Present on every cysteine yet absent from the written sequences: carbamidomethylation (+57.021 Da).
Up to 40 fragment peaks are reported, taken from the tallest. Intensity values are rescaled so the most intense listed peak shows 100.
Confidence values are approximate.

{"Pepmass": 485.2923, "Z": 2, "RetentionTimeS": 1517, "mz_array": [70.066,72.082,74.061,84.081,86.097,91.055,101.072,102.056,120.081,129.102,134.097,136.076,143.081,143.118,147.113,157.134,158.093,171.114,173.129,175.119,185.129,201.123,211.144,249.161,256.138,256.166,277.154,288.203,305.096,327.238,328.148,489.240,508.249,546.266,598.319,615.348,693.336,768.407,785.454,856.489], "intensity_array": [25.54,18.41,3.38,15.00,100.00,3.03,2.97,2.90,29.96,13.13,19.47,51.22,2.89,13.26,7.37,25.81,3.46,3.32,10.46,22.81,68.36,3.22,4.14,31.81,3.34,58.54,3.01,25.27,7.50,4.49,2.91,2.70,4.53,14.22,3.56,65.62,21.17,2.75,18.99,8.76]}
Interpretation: IAAVPTEIR
Confidence: 0.99
Not ruled out: none in contention
Modified residues: none | Molecular formula: C43H76N12O13 | Mass error: +4.7 ppm | Bonds covered: 6 of 8 | Species: Sordaria macrospora | Neutral mass: 968.570 Da
Ion assignments: imm L/I at 86.097; b2 at 185.129; y5 at 615.348; b3 at 256.166; a2 at 157.134; imm P at 70.066; y2 at 288.203; y1 at 175.119; y7 at 785.454; imm V at 72.082; int AV-CO at 143.118; y8 at 856.489; y5-NH3 at 598.319; y1-NH3 at 158.093; imm T at 74.061; int AV at 171.114; int PTE at 328.148; imm E at 102.056; int AA at 143.081

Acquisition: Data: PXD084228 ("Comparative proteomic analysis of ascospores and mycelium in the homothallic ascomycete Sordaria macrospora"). In terms of species, the sample is from Sordaria macrospora. Conditions of this sample: genotype: wild type; medium: SWG medium. Protein digestion was performed with trypsin. MS/MS on Q Exactive HF, fragmentation by HCD.